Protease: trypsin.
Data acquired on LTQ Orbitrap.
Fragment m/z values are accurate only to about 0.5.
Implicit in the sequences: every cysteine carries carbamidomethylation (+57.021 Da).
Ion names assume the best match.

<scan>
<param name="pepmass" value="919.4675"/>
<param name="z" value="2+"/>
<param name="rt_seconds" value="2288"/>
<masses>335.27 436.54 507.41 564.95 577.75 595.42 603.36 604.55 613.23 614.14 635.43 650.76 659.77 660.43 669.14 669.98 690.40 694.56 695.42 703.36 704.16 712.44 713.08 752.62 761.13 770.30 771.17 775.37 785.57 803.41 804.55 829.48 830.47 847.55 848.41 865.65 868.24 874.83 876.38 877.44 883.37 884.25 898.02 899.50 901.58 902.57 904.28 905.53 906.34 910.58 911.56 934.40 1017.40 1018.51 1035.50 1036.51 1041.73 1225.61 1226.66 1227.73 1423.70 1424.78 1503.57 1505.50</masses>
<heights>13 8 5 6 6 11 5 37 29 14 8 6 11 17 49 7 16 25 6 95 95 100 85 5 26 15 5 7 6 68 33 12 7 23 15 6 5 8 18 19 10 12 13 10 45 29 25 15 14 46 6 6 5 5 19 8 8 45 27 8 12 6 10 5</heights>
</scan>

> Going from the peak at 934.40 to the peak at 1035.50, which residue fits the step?
The gap is 101.10, which matches threonine (T), residue mass 101.05.

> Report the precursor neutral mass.
1836.920 Da, where the mass equals 2 times (m/z − 1.00728).

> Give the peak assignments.
712.44 = y15++ | 703.36 = y15-H2O++ | 803.41 = y9 | 910.58 = prec-H2O++ | 1225.61 = y13 | 804.55 = y9 M+1 | 613.23 = b5 | 1226.66 = y13 M+1 | 1035.50 = b9 | 614.14 = b5 M+1 | 335.27 = y3 | 1423.70 = y15 | 829.48 = b17++ | 1503.57 = b15 | 1036.51 = b9 M+1 | 635.43 = y7 | 564.95 = y12++ | 934.40 = b8 | 1424.78 = y15 M+1 | 1017.40 = b9-H2O | 507.41 = y5

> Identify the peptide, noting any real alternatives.
IWDPTPSHTPAGAATPGR[Label:13C(6)] (prob. 99%)

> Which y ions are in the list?
y3, y5, y7, y9, y12, y13 and y15.

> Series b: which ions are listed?
b5, b8, b9, b15 and b17.